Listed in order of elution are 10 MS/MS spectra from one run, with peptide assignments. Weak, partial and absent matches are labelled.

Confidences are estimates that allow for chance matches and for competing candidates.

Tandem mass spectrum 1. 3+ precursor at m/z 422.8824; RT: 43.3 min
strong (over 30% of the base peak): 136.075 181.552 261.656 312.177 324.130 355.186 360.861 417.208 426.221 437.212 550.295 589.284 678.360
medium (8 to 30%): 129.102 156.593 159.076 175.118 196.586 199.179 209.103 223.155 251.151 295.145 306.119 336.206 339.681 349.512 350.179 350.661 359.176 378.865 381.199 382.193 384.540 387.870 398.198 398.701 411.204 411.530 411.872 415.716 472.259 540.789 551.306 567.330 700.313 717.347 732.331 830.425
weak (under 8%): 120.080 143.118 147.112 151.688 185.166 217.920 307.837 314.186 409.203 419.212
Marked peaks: 175.118 is y1 +R, 312.177 is y2 +H, 156.593 is y2^2, 426.221 is y3 +N, 589.284 is y4 +Y, 295.145 is y4^2, 717.347 is y5 +Q, 359.176 is y5^2, 830.425 is y6 +L, 415.716 is y6^2, 472.259 is y7^2 +L, 540.789 is y8^2 +H, 360.861 is y8^3, 384.540 is y9^3 +A, 324.130 is b3 +DAH, 437.212 is b4 +L, 550.295 is b5 +L, 678.360 is b6 +Q, 339.681 is b6^2, 700.313 is y5-NH3, 350.661 is y5-NH3^2, 306.119 is b3-H2O, 159.076 is a2, 417.208 is p-NH3^3, 209.103 is internal AH, 223.155 is internal HL-CO, 251.151 is internal HL, 136.075 is imm. Y
Best candidate: DAHLLQYNHR
Probability: 0.99
Molecular formula: C55H83N19O16 | Monoisotopic mass: 1265.6265 Da | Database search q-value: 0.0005 | Termini: one end was not made by the enzyme

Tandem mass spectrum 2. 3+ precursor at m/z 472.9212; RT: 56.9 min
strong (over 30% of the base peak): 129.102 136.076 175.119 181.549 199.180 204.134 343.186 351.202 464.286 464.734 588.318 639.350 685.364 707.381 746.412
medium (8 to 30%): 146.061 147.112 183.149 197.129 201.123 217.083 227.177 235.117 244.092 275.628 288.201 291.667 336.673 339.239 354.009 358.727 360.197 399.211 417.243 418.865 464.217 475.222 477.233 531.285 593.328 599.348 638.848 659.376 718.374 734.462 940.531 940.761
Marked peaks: 147.112 is y1 +K, 204.134 is y2 +G, 351.202 is y3 +F, 464.286 is y4 +L, 593.328 is y5 +E, 707.381 is y6 +N, 339.239 is b3 +KPL, 291.667 is b5^2 +QD, 477.233 is b8^2 +QNE, 129.102 is y1-H2O
Best candidate: KPLQDQNELFGK
Probability: 0.99
Molecular formula: C63H101N17O20 | Monoisotopic mass: 1415.7409 Da | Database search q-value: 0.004 | Termini: one end was not made by the enzyme

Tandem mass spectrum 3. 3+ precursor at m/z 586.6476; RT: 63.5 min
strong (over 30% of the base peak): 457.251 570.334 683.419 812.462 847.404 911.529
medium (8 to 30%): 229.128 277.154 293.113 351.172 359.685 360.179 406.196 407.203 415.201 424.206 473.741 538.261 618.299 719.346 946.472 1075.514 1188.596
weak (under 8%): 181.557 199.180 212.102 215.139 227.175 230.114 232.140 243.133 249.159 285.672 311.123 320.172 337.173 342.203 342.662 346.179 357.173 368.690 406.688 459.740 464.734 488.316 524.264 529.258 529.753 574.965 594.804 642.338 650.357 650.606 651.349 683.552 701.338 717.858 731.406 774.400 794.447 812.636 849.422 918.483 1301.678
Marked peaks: 232.140 is y2 +GR, 457.251 is y4 +PQ, 229.128 is y4^2, 570.334 is y5 +L, 285.672 is y5^2, 683.419 is y6 +I, 812.462 is y7 +E, 911.529 is y8 +V, 320.172 is b2 +RY, 407.203 is b3 +S, 618.299 is b5 +PN, 719.346 is b6 +T, 360.179 is b6^2, 847.404 is b7 +Q, 424.206 is b7^2, 946.472 is b8 +V, 473.741 is b8^2, 1075.514 is b9 +E, 538.261 is b9^2, 1188.596 is b10 +I, 594.804 is b10^2, 1301.678 is b11 +L, 651.349 is b11^2, 277.154 is y5-NH3^2, 794.447 is y7-H2O, 701.338 is b6-H2O, 351.172 is b6-H2O^2, 415.201 is b7-H2O^2, 464.734 is b8-H2O^2, 529.258 is b9-H2O^2, 529.753 is b9-NH3^2, 642.338 is b11-H2O^2, 918.483 is a8, 199.180 is internal IL-CO, 212.102 is internal PN, 215.139 is internal EI-CO, 227.175 is internal IL, 230.114 is internal TQ, 243.133 is internal EI, 342.203 is internal VEI, 357.173 is internal QVE
Best candidate: RYSPNTQVEILPQGR
Probability: 0.99
Molecular formula: C76H124N24O24 | Monoisotopic mass: 1756.9220 Da | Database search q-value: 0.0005 | Termini: one end was not made by the enzyme

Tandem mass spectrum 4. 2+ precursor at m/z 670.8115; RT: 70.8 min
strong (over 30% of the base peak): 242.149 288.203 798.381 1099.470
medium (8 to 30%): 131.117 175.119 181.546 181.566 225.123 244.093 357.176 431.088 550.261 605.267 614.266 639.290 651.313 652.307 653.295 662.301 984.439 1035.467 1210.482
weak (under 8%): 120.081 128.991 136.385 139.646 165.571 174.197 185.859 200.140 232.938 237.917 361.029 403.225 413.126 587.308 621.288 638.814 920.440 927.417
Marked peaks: 175.119 is y1 +R, 288.203 is y2 +L, 403.225 is y3 +D, 550.261 is y4 +M[Oxidation], 651.313 is y5 +T, 798.381 is y6 +F, 927.417 is y7 +E, 984.439 is y8 +G, 1099.470 is y9 +D, 614.266 is y10^2 +Q, 242.149 is b2 +LQ, 357.176 is b3 +D, 920.440 is y8-CH4SO, 1035.467 is y9-CH4SO, 1210.482 is y10-NH3, 605.267 is y10-H2O^2, 225.123 is b2-NH3, 638.814 is p-CH4SO^2, 662.301 is p-NH3^2, 244.093 is internal QD, 120.081 is imm. F
Best candidate: LQDGEFTM[Oxidation]DLR
Probability: 0.99
Molecular formula: C56H89N15O21S | Monoisotopic mass: 1339.6078 Da | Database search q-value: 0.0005 | Termini: one end was not made by the enzyme

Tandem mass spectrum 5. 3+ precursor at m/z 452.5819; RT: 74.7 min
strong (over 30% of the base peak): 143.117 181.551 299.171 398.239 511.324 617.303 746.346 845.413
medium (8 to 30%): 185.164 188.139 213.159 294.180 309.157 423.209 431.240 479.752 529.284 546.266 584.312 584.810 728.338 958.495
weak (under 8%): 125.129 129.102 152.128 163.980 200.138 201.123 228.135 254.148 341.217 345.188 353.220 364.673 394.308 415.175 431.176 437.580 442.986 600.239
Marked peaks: 294.180 is y2 +FK, 431.240 is y3 +H, 546.266 is y4 +D, 617.303 is y5 +A, 309.157 is y5^2, 746.346 is y6 +E, 845.413 is y7 +V, 423.209 is y7^2, 958.495 is y8 +L, 479.752 is y8^2, 529.284 is y9^2 +V, 299.171 is b2 +[Carbamidomethyl]-IQ, 398.239 is b3 +V, 511.324 is b4 +L, 129.102 is y1-H2O, 728.338 is y6-H2O, 364.673 is y6-H2O^2, 584.312 is y10-H2O^2, 143.117 is a1, 185.164 is internal VL-CO, 200.138 is internal QV-CO, 213.159 is internal VL, 228.135 is internal QV, 341.217 is internal QVL, 584.810 is y10-H2O^2 isotope
Best candidate: [Carbamidomethyl]-IQVLVEADHFK
Probability: 0.75

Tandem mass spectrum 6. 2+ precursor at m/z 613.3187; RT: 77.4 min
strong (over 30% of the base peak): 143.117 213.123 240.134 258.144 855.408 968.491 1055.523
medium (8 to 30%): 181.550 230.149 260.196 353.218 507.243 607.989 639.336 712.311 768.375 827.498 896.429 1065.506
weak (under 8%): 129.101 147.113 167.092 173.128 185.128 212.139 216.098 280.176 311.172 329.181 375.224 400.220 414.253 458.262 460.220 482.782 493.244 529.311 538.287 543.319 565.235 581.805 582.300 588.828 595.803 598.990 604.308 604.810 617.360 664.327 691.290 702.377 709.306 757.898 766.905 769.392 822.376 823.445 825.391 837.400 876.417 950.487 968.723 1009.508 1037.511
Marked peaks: 147.113 is y1 +K, 260.196 is y2 +L, 375.224 is y3 +D, 538.287 is y4 +Y, 639.336 is y5 +T, 768.375 is y6 +E, 855.408 is y7 +S, 968.491 is y8 +I, 1055.523 is y9 +S, 258.144 is b2 +[Carbamidomethyl]-LS, 458.262 is b4 +IS, 129.101 is y1-H2O, 837.400 is y7-H2O, 950.487 is y8-H2O, 1037.511 is y9-H2O, 240.134 is b2-H2O, 353.218 is b3-H2O, 143.117 is a1, 230.149 is a2, 604.308 is p-H2O^2, 604.810 is p-NH3^2
Best candidate: [Carbamidomethyl]-LSISETYDLK
Probability: 0.80

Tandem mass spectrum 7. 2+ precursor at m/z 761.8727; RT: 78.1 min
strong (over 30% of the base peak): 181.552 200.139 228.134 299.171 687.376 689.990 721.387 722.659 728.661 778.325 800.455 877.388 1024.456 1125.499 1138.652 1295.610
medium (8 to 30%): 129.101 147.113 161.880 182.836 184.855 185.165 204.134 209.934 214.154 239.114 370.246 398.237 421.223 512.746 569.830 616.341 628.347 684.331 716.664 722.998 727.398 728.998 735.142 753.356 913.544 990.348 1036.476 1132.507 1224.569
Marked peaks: 147.113 is y1 +K, 778.325 is y7, 877.388 is y8 +V, 1024.456 is y9 +F, 1125.499 is y10 +T, 1224.569 is y11 +V, 1295.610 is y12 +A, 228.134 is b2 +[Carbamidomethyl]-GL, 299.171 is b3 +A, 398.237 is b4 +V, 129.101 is y1-H2O, 628.347 is b6-H2O, 200.139 is a2, 370.246 is a4, 753.356 is p-NH3^2
Best candidate: [Carbamidomethyl]-GLAVTFVSDENDAK
Probability: 0.65

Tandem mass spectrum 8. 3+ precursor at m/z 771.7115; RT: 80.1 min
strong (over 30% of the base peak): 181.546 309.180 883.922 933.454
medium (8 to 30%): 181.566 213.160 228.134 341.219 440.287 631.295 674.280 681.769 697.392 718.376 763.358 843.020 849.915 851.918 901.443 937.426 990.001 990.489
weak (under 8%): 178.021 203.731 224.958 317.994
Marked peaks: 718.376 is y13^2, 937.426 is y16^2 +C[Carbamidomethyl]DM[Dioxidation], 228.134 is b3 +GAV, 341.219 is b4 +L, 440.287 is b5 +V, 883.922 is b16^2, 933.454 is b17^2 +V
Best candidate: GAVLVC[Carbamidomethyl]DM[Dioxidation]SSNFLSRPVDVSK
Probability: 0.35

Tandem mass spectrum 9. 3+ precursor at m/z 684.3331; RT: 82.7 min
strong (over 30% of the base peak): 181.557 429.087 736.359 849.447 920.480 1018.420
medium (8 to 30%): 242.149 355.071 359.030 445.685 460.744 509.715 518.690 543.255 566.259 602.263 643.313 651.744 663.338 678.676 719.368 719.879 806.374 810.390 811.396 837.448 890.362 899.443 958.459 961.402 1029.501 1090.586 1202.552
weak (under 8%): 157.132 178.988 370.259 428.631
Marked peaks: 736.359 is y6, 849.447 is y7 +L, 920.480 is y8 +A, 460.744 is y8^2, 1090.586 is y10 +GI, 890.362 is b9, 445.685 is b9^2, 961.402 is b10 +A, 1018.420 is b11 +G, 509.715 is b11^2, 566.259 is b12^2 +I, 1202.552 is b13 +A, 242.149 is internal AGI
Best candidate: SHSSTFDAGAGIALNDNFVK
Probability: 0.90
Molecular formula: C89H135N25O31 | Monoisotopic mass: 2049.9756 Da | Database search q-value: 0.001 | Termini: one end was not made by the enzyme

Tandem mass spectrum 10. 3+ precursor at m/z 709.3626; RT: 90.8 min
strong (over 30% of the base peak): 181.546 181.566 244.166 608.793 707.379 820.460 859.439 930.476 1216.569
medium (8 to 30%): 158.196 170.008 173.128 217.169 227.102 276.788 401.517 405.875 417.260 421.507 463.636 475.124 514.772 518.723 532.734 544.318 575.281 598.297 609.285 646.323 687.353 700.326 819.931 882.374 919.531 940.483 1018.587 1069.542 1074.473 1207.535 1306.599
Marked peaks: 544.318 is y4, 707.379 is y5 +Y, 820.460 is y6 +I, 919.531 is y7 +V, 882.374 is b9, 1207.535 is b12 +PEV, 1306.599 is b13 +V
Best candidate: TGP[Oxidation]C[Carbamidomethyl]PQGPAPEVVIYQQLR
Probability: 0.10
Alternatives: TGPC[Carbamidomethyl]P[Oxidation]QGPAPEVVIYQQLR, probability 0.10; TGPC[Carbamidomethyl]PQGP[Oxidation]APEVVIYQQLR, probability 0.10
The peaks do not settle the modification site.

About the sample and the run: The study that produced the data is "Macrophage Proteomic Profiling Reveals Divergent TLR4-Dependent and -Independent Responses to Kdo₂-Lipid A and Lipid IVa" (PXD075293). The sample comes from Mus musculus. Immortalized mouse bone-marrow-derived macrophages were stimulated with hexa-acylated Kdo2-lipid A or tetra-acylated lipid IVa extracellularly, by transfection, or by Pam3CSK4 priming followed by transfection (non-canonical inflammasome stimulation), and profiled by label-free proteomics. These runs are a pilot comparing acyloxyacyl hydrolase (AOAH) knockout and wild-type macrophages under double stimulation with Kdo2-lipid A. Recorded for this sample: strain: immortalized bone-marrow-derived macrophages (iBMDM); material: cells; genotype: AOAH knockout; treatment: Pam3CSK4 priming then transfected Kdo2-lipid A (double stimulation); time: 6 h priming then 24 h transfection. Digestion: trypsin. For these measurements the instrument was LTQ Orbitrap Elite and fragmentation was done by HCD.